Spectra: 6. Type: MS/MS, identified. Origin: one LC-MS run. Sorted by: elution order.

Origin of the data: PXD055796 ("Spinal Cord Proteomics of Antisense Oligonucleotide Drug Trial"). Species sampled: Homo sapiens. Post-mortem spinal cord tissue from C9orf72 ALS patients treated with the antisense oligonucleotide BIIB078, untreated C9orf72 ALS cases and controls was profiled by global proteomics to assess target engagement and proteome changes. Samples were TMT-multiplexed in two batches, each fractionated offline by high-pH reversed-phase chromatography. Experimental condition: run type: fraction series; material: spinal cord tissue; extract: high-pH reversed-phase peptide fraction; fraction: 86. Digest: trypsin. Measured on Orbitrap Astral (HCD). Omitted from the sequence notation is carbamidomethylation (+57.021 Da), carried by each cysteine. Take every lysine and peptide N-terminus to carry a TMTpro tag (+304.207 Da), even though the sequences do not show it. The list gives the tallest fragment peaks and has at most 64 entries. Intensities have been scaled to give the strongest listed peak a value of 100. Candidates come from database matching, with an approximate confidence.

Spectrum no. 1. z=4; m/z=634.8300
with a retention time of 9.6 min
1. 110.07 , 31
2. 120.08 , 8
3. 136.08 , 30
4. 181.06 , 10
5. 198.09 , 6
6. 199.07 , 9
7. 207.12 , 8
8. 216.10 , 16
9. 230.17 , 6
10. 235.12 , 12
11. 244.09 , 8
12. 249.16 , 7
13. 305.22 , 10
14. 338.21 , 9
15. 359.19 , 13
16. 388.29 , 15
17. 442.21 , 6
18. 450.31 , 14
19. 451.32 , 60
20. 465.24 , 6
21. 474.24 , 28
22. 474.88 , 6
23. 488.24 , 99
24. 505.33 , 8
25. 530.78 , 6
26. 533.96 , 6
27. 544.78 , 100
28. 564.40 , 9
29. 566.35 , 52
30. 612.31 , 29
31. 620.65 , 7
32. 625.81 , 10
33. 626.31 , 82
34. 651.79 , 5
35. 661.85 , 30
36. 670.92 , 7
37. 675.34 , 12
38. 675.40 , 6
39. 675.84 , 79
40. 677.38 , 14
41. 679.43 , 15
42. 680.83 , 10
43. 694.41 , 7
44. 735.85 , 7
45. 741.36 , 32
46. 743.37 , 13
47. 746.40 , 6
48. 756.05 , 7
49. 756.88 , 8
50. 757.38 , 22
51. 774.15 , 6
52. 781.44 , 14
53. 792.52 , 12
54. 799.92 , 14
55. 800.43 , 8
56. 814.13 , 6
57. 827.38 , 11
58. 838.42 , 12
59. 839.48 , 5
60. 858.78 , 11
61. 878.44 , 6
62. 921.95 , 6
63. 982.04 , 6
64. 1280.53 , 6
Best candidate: CFEPHLYVYIESQDK
Probability: 99%
PTMs: only the fixed ones
Molecular formula: C104[13C]14H176N22[15N]4O33S
Calculated monoisotopic mass: 2535.2965 Da
Intensity explained: 66%
Observed mass: 2535.291 Da
Order taken from the database: I10-E11
Peak annotations:
1. 110.07 , 31 [H immonium]
2. 120.08 , 8 [F immonium]
3. 136.08 , 30 [Y immonium]
4. 181.06 , 10 [?]
5. 198.09 , 6 [int. SQ-H2O]
6. 199.07 , 9 [?]
7. 207.12 , 8 [int. PH-CO]
8. 216.10 , 16 [int. SQ]
9. 230.17 , 6 [?]
10. 235.12 , 12 [int. PH]
11. 244.09 , 8 [int. QD]
12. 249.16 , 7 [?]
13. 305.22 , 10 [intact tag]
14. 338.21 , 9 [?]
15. 359.19 , 13 [?]
16. 388.29 , 15 [?]
17. 442.21 , 6 [?]
18. 450.31 , 14 [?]
19. 451.32 , 60 [y1]
20. 465.24 , 6 [b1]
21. 474.24 , 28 [?]
22. 474.88 , 6 [?]
23. 488.24 , 99 [b5++]
24. 505.33 , 8 [?]
25. 530.78 , 6 [?]
26. 533.96 , 6 [?]
27. 544.78 , 100 [b6++]
28. 564.40 , 9 [?]
29. 566.35 , 52 [y2]
30. 612.31 , 29 [b2]
31. 620.65 , 7 [?]
32. 625.81 , 10 [?]
33. 626.31 , 82 [b7++]
34. 651.79 , 5 [?]
35. 661.85 , 30 [?]
36. 670.92 , 7 [?]
37. 675.34 , 12 [?]
38. 675.40 , 6 [?]
39. 675.84 , 79 [b8++]
40. 677.38 , 14 [y3-NH3]
41. 679.43 , 15 [?]
42. 680.83 , 10 [?]
43. 694.41 , 7 [?]
44. 735.85 , 7 [?]
45. 741.36 , 32 [b3]
46. 743.37 , 13 [?]
47. 746.40 , 6 [?]
48. 756.05 , 7 [?]
49. 756.88 , 8 [?]
50. 757.38 , 22 [b9++]
51. 774.15 , 6 [?]
52. 781.44 , 14 [y4]
53. 792.52 , 12 [?]
54. 799.92 , 14 [?]
55. 800.43 , 8 [?]
56. 814.13 , 6 [?]
57. 827.38 , 11 [?]
58. 838.42 , 12 [b4]
59. 839.48 , 5 [?]
60. 858.78 , 11 [?]
61. 878.44 , 6 [b11++]
62. 921.95 , 6 [b12++]
63. 982.04 , 6 [?]
64. 1280.53 , 6 [?]

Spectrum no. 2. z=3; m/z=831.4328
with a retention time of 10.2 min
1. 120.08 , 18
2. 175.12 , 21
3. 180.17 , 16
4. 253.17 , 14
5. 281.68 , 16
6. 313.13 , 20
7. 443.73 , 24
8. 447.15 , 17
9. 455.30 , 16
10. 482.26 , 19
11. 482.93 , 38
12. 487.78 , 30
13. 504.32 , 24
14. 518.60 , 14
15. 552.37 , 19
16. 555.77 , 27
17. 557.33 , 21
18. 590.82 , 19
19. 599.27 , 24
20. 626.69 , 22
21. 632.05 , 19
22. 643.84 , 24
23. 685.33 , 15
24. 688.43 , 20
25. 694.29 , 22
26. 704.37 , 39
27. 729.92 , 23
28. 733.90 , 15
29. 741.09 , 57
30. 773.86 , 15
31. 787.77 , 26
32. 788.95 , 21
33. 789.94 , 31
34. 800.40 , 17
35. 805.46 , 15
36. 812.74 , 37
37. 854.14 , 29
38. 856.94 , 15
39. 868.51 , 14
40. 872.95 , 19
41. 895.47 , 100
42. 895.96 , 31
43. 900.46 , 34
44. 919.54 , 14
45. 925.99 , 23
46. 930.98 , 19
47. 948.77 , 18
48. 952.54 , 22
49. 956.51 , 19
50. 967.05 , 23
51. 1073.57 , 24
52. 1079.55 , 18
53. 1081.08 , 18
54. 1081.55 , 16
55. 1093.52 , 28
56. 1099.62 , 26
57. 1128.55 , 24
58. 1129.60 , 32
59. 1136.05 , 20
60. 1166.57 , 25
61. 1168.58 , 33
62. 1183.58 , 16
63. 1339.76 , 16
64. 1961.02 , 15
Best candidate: FHDLRPDEVADLFQTTQR
Probability: 90%
PTMs: only the fixed ones
Molecular formula: C104[13C]7H171N29[15N]2O34
Calculated monoisotopic mass: 2491.2780 Da
Intensity explained: 13%
Observed mass: 2491.277 Da
Order taken from the database: F1-D3, L4-V9, A10-D11, F13-Q17
Peak annotations:
1. 120.08 , 18 [F immonium]
2. 175.12 , 21 [y1]
3. 180.17 , 16 [?]
4. 253.17 , 14 [?]
5. 281.68 , 16 [?]
6. 313.13 , 20 [?]
7. 443.73 , 24 [?]
8. 447.15 , 17 [?]
9. 455.30 , 16 [?]
10. 482.26 , 19 [?]
11. 482.93 , 38 [?]
12. 487.78 , 30 [?]
13. 504.32 , 24 [?]
14. 518.60 , 14 [?]
15. 552.37 , 19 [?]
16. 555.77 , 27 [?]
17. 557.33 , 21 [?]
18. 590.82 , 19 [?]
19. 599.27 , 24 [?]
20. 626.69 , 22 [?]
21. 632.05 , 19 [?]
22. 643.84 , 24 [?]
23. 685.33 , 15 [?]
24. 688.43 , 20 [?]
25. 694.29 , 22 [?]
26. 704.37 , 39 [b3]
27. 729.92 , 23 [?]
28. 733.90 , 15 [b10-H2O++]
29. 741.09 , 57 [?]
30. 773.86 , 15 [?]
31. 787.77 , 26 [?]
32. 788.95 , 21 [?]
33. 789.94 , 31 [?]
34. 800.40 , 17 [b11++]
35. 805.46 , 15 [?]
36. 812.74 , 37 [?]
37. 854.14 , 29 [?]
38. 856.94 , 15 [b12++]
39. 868.51 , 14 [?]
40. 872.95 , 19 [?]
41. 895.47 , 100 [?]
42. 895.96 , 31 [?]
43. 900.46 , 34 [?]
44. 919.54 , 14 [?]
45. 925.99 , 23 [?]
46. 930.98 , 19 [?]
47. 948.77 , 18 [?]
48. 952.54 , 22 [?]
49. 956.51 , 19 [b5-NH3]
50. 967.05 , 23 [?]
51. 1073.57 , 24 [?]
52. 1079.55 , 18 [y9]
53. 1081.08 , 18 [?]
54. 1081.55 , 16 [?]
55. 1093.52 , 28 [?]
56. 1099.62 , 26 [?]
57. 1128.55 , 24 [?]
58. 1129.60 , 32 [?]
59. 1136.05 , 20 [?]
60. 1166.57 , 25 [?]
61. 1168.58 , 33 [b7-NH3]
62. 1183.58 , 16 [?]
63. 1339.76 , 16 [?]
64. 1961.02 , 15 [?]

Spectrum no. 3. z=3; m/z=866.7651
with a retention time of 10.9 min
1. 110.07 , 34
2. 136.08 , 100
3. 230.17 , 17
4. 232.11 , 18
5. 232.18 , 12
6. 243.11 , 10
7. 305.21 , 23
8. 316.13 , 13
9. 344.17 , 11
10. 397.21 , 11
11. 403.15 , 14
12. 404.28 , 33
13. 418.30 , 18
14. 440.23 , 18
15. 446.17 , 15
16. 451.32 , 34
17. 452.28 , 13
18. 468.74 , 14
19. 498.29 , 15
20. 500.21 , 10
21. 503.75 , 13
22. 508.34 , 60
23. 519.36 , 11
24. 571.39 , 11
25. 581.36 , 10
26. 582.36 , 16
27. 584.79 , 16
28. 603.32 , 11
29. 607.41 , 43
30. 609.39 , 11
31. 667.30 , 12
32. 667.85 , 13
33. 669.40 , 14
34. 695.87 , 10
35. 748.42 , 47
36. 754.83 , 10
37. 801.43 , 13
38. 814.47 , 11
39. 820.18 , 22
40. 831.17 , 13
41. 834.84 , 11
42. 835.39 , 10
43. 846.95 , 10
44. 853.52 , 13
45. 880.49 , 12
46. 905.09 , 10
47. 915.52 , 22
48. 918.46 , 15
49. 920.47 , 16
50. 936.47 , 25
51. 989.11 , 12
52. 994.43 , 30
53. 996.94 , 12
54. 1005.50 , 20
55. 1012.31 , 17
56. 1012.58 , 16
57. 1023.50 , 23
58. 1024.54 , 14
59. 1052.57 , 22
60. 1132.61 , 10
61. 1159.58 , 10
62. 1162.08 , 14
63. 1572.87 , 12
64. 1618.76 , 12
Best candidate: VTAGDMGSYTCVAENMVGK
Probability: 90%
PTMs: only the fixed ones
Molecular formula: C97[13C]14H182N24[15N]4O36S3
Calculated monoisotopic mass: 2597.2785 Da
Intensity explained: 40%
Observed mass: 2597.273 Da
Order taken from the database: T2-D5, M6-G7, Y9-V12, A13-M16
Peak annotations:
1. 110.07 , 34 [?]
2. 136.08 , 100 [Y immonium]
3. 230.17 , 17 [?]
4. 232.11 , 18 [?]
5. 232.18 , 12 [?]
6. 243.11 , 10 [?]
7. 305.21 , 23 [intact tag]
8. 316.13 , 13 [?]
9. 344.17 , 11 [?]
10. 397.21 , 11 [?]
11. 403.15 , 14 [?]
12. 404.28 , 33 [b1]
13. 418.30 , 18 [?]
14. 440.23 , 18 [?]
15. 446.17 , 15 [int. AENM]
16. 451.32 , 34 [y1]
17. 452.28 , 13 [?]
18. 468.74 , 14 [?]
19. 498.29 , 15 [?]
20. 500.21 , 10 [?]
21. 503.75 , 13 [?]
22. 508.34 , 60 [y2]
23. 519.36 , 11 [?]
24. 571.39 , 11 [?]
25. 581.36 , 10 [?]
26. 582.36 , 16 [?]
27. 584.79 , 16 [?]
28. 603.32 , 11 [?]
29. 607.41 , 43 [y3]
30. 609.39 , 11 [?]
31. 667.30 , 12 [?]
32. 667.85 , 13 [?]
33. 669.40 , 14 [?]
34. 695.87 , 10 [?]
35. 748.42 , 47 [b5]
36. 754.83 , 10 [?]
37. 801.43 , 13 [?]
38. 814.47 , 11 [?]
39. 820.18 , 22 [?]
40. 831.17 , 13 [?]
41. 834.84 , 11 [?]
42. 835.39 , 10 [?]
43. 846.95 , 10 [?]
44. 853.52 , 13 [?]
45. 880.49 , 12 [?]
46. 905.09 , 10 [?]
47. 915.52 , 22 [?]
48. 918.46 , 15 [b7-H2O]
49. 920.47 , 16 [?]
50. 936.47 , 25 [b7]
51. 989.11 , 12 [?]
52. 994.43 , 30 [?]
53. 996.94 , 12 [?]
54. 1005.50 , 20 [b8-H2O]
55. 1012.31 , 17 [?]
56. 1012.58 , 16 [?]
57. 1023.50 , 23 [b8]
58. 1024.54 , 14 [?]
59. 1052.57 , 22 [y7]
60. 1132.61 , 10 [?]
61. 1159.58 , 10 [?]
62. 1162.08 , 14 [?]
63. 1572.87 , 12 [?]
64. 1618.76 , 12 [?]

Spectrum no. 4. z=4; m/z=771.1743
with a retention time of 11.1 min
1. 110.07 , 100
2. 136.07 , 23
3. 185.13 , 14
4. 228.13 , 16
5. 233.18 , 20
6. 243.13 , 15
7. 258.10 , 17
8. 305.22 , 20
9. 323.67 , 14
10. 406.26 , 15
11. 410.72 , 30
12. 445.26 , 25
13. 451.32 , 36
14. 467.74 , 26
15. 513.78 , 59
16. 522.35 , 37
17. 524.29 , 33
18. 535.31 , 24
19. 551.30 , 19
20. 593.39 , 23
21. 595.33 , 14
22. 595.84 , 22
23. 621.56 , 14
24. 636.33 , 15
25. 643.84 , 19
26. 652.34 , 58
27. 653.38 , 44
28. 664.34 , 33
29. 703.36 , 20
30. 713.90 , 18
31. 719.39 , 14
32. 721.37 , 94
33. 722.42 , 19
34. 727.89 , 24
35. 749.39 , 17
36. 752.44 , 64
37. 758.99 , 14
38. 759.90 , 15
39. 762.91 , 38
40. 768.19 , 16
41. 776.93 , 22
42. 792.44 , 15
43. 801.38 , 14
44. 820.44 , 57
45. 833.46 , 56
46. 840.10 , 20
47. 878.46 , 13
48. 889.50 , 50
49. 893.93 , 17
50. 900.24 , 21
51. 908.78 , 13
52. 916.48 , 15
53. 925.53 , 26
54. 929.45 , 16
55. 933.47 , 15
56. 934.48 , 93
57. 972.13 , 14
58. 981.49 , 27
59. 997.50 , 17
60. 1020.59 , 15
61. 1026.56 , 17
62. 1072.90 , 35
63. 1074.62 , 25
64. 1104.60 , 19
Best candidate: TEEGVNLGQALLENGIIHHVSDK
Probability: 99%
PTMs: only the fixed ones
Molecular formula: C122[13C]14H223N33[15N]4O43
Calculated monoisotopic mass: 3080.6752 Da
Intensity explained: 55%
Observed mass: 3080.668 Da
Order taken from the database: L7-G8, A10-L11, E13-I17, S21-D22
Peak annotations:
1. 110.07 , 100 [H immonium]
2. 136.07 , 23 [?]
3. 185.13 , 14 [int. AL]
4. 228.13 , 16 [int. NL]
5. 233.18 , 20 [?]
6. 243.13 , 15 [int. LE]
7. 258.10 , 17 [?]
8. 305.22 , 20 [intact tag]
9. 323.67 , 14 [?]
10. 406.26 , 15 [b1]
11. 410.72 , 30 [?]
12. 445.26 , 25 [y5++]
13. 451.32 , 36 [y1]
14. 467.74 , 26 [?]
15. 513.78 , 59 [y6++]
16. 522.35 , 37 [?]
17. 524.29 , 33 [?]
18. 535.31 , 24 [b2]
19. 551.30 , 19 [?]
20. 593.39 , 23 [?]
21. 595.33 , 14 [?]
22. 595.84 , 22 [?]
23. 621.56 , 14 [?]
24. 636.33 , 15 [?]
25. 643.84 , 19 [?]
26. 652.34 , 58 [?]
27. 653.38 , 44 [y3]
28. 664.34 , 33 [b3]
29. 703.36 , 20 [b4-H2O]
30. 713.90 , 18 [?]
31. 719.39 , 14 [?]
32. 721.37 , 94 [b4]
33. 722.42 , 19 [?]
34. 727.89 , 24 [?]
35. 749.39 , 17 [?]
36. 752.44 , 64 [y4]
37. 758.99 , 14 [?]
38. 759.90 , 15 [?]
39. 762.91 , 38 [?]
40. 768.19 , 16 [?]
41. 776.93 , 22 [y11++]
42. 792.44 , 15 [a5]
43. 801.38 , 14 [?]
44. 820.44 , 57 [b5]
45. 833.46 , 56 [y12++]
46. 840.10 , 20 [?]
47. 878.46 , 13 [?]
48. 889.50 , 50 [y5]
49. 893.93 , 17 [?]
50. 900.24 , 21 [?]
51. 908.78 , 13 [?]
52. 916.48 , 15 [b6-H2O]
53. 925.53 , 26 [y14++]
54. 929.45 , 16 [?]
55. 933.47 , 15 [?]
56. 934.48 , 93 [b6]
57. 972.13 , 14 [?]
58. 981.49 , 27 [?]
59. 997.50 , 17 [?]
60. 1020.59 , 15 [?]
61. 1026.56 , 17 [y6]
62. 1072.90 , 35 [?]
63. 1074.62 , 25 [y17++]
64. 1104.60 , 19 [b8]

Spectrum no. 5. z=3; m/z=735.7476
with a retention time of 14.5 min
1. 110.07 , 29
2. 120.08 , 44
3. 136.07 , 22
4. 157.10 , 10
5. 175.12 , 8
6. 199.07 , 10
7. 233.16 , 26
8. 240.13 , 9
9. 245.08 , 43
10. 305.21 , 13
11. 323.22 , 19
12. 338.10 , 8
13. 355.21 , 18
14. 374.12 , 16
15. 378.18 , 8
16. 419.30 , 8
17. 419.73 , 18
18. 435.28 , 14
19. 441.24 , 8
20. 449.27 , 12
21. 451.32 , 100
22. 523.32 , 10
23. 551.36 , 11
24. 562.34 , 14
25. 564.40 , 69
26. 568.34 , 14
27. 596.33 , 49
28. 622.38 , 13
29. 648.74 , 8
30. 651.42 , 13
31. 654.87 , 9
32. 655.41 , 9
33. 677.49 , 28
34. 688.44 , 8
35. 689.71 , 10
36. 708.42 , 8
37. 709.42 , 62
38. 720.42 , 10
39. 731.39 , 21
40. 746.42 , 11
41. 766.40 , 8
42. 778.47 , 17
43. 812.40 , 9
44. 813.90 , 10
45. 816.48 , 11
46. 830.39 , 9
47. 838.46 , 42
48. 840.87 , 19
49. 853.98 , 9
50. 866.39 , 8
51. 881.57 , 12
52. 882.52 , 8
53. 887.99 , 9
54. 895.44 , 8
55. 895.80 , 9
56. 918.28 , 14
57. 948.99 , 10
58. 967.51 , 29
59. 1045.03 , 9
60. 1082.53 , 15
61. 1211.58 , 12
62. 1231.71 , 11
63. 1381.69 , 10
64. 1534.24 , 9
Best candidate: SGFIEEDELGFILK
Probability: 99%
PTMs: only the fixed ones
Molecular formula: C90[13C]14H163N17[15N]4O30
Calculated monoisotopic mass: 2204.2226 Da
Intensity explained: 51%
Observed mass: 2204.221 Da
Order taken from the database: S1-G2
Peak annotations:
1. 110.07 , 29 [?]
2. 120.08 , 44 [F immonium]
3. 136.07 , 22 [?]
4. 157.10 , 10 [?]
5. 175.12 , 8 [?]
6. 199.07 , 10 [?]
7. 233.16 , 26 [?]
8. 240.13 , 9 [?]
9. 245.08 , 43 [int. ED]
10. 305.21 , 13 [intact tag]
11. 323.22 , 19 [?]
12. 338.10 , 8 [?]
13. 355.21 , 18 [?]
14. 374.12 , 16 [int. EED]
15. 378.18 , 8 [?]
16. 419.30 , 8 [?]
17. 419.73 , 18 [?]
18. 435.28 , 14 [?]
19. 441.24 , 8 [?]
20. 449.27 , 12 [b2]
21. 451.32 , 100 [y1]
22. 523.32 , 10 [?]
23. 551.36 , 11 [?]
24. 562.34 , 14 [?]
25. 564.40 , 69 [y2]
26. 568.34 , 14 [a3]
27. 596.33 , 49 [b3]
28. 622.38 , 13 [?]
29. 648.74 , 8 [?]
30. 651.42 , 13 [?]
31. 654.87 , 9 [?]
32. 655.41 , 9 [?]
33. 677.49 , 28 [y3]
34. 688.44 , 8 [?]
35. 689.71 , 10 [?]
36. 708.42 , 8 [?]
37. 709.42 , 62 [b4]
38. 720.42 , 10 [?]
39. 731.39 , 21 [?]
40. 746.42 , 11 [?]
41. 766.40 , 8 [?]
42. 778.47 , 17 [?]
43. 812.40 , 9 [?]
44. 813.90 , 10 [?]
45. 816.48 , 11 [?]
46. 830.39 , 9 [?]
47. 838.46 , 42 [b5]
48. 840.87 , 19 [?]
49. 853.98 , 9 [?]
50. 866.39 , 8 [?]
51. 881.57 , 12 [y5]
52. 882.52 , 8 [?]
53. 887.99 , 9 [?]
54. 895.44 , 8 [?]
55. 895.80 , 9 [?]
56. 918.28 , 14 [?]
57. 948.99 , 10 [?]
58. 967.51 , 29 [b6]
59. 1045.03 , 9 [?]
60. 1082.53 , 15 [b7]
61. 1211.58 , 12 [b8]
62. 1231.71 , 11 [?]
63. 1381.69 , 10 [b10]
64. 1534.24 , 9 [?]

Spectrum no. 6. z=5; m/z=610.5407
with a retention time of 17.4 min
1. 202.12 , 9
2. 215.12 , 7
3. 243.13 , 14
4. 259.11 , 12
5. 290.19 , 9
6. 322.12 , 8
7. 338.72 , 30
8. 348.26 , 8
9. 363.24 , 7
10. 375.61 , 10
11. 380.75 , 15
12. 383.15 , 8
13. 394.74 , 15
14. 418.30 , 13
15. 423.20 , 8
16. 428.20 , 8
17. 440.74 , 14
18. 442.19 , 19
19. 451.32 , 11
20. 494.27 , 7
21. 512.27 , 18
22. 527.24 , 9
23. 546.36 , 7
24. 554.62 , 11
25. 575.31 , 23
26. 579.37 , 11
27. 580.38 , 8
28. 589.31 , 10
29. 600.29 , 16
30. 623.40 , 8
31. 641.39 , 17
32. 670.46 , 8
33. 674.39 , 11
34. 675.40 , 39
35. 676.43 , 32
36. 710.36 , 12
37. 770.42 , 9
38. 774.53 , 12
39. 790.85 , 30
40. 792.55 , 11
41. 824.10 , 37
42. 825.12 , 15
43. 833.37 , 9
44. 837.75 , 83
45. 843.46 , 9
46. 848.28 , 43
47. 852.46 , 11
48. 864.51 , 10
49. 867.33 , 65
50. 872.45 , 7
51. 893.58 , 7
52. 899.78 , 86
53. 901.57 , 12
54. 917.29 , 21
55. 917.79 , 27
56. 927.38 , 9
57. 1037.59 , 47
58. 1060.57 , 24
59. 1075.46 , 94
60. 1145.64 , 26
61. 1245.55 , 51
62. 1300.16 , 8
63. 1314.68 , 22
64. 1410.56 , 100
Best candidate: IQEIIEDLEAQVTLECAIPQK
Probability: 90%
PTMs: only the fixed ones
Molecular formula: C122[13C]14H228N28[15N]4O43S
Calculated monoisotopic mass: 3047.6710 Da
Intensity explained: 16%
Observed mass: 3047.667 Da
Order taken from the database: E6-D7, L8-L14, E15-I18
Peak annotations:
1. 202.12 , 9 [?]
2. 215.12 , 7 [?]
3. 243.13 , 14 [?]
4. 259.11 , 12 [?]
5. 290.19 , 9 [y2++]
6. 322.12 , 8 [?]
7. 338.72 , 30 [y3++]
8. 348.26 , 8 [?]
9. 363.24 , 7 [?]
10. 375.61 , 10 [?]
11. 380.75 , 15 [?]
12. 383.15 , 8 [?]
13. 394.74 , 15 [?]
14. 418.30 , 13 [b1]
15. 423.20 , 8 [?]
16. 428.20 , 8 [?]
17. 440.74 , 14 [?]
18. 442.19 , 19 [?]
19. 451.32 , 11 [y1]
20. 494.27 , 7 [?]
21. 512.27 , 18 [?]
22. 527.24 , 9 [?]
23. 546.36 , 7 [b2]
24. 554.62 , 11 [?]
25. 575.31 , 23 [y7++]
26. 579.37 , 11 [y2]
27. 580.38 , 8 [?]
28. 589.31 , 10 [?]
29. 600.29 , 16 [?]
30. 623.40 , 8 [?]
31. 641.39 , 17 [?]
32. 670.46 , 8 [?]
33. 674.39 , 11 [?]
34. 675.40 , 39 [b3]
35. 676.43 , 32 [y3]
36. 710.36 , 12 [?]
37. 770.42 , 9 [?]
38. 774.53 , 12 [?]
39. 790.85 , 30 [?]
40. 792.55 , 11 [?]
41. 824.10 , 37 [?]
42. 825.12 , 15 [?]
43. 833.37 , 9 [?]
44. 837.75 , 83 [?]
45. 843.46 , 9 [?]
46. 848.28 , 43 [?]
47. 852.46 , 11 [?]
48. 864.51 , 10 [?]
49. 867.33 , 65 [?]
50. 872.45 , 7 [?]
51. 893.58 , 7 [?]
52. 899.78 , 86 [?]
53. 901.57 , 12 [b5]
54. 917.29 , 21 [?]
55. 917.79 , 27 [?]
56. 927.38 , 9 [?]
57. 1037.59 , 47 [?]
58. 1060.57 , 24 [?]
59. 1075.46 , 94 [?]
60. 1145.64 , 26 [b7]
61. 1245.55 , 51 [?]
62. 1300.16 , 8 [?]
63. 1314.68 , 22 [?]
64. 1410.56 , 100 [?]